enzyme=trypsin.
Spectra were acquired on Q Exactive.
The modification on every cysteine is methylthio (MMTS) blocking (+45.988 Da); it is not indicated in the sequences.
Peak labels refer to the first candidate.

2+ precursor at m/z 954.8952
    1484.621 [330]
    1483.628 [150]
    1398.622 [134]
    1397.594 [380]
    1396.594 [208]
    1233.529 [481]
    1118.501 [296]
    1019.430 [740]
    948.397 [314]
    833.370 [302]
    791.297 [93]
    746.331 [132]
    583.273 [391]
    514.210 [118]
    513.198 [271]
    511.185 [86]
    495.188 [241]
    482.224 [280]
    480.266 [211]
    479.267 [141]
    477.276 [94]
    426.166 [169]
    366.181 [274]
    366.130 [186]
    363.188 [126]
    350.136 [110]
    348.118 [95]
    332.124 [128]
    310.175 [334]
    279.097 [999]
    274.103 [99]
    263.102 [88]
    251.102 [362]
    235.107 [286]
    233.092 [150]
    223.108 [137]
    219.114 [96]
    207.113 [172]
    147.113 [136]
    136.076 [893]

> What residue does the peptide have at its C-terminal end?
Lysine (K).

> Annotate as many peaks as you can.
- y1, 147.113
- y2, 310.175
- y4, 482.224
- y5, 583.273
- y6, 746.331
- y7, 833.370
- y8, 948.397
- y9, 1019.430
- y10, 1118.501
- y11, 1233.529
- y12, 1396.594
- y13, 1483.628
- b2, 279.097
- b3, 426.166
- b4, 513.198
- b6, 791.297
- b4-H2O, 495.188
- a2, 251.102
- int. FS-CO, 207.113
- int. FS, 235.107
- int. DF, 263.102
- int. ADS, 274.103
- int. DFS-H2O, 332.124
- int. SYD-H2O, 348.118
- int. DFS, 350.136
- int. SYD, 366.130
- imm. Y, 136.076

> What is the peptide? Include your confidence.
1. YDFSYDVADSYTGDYK, 99%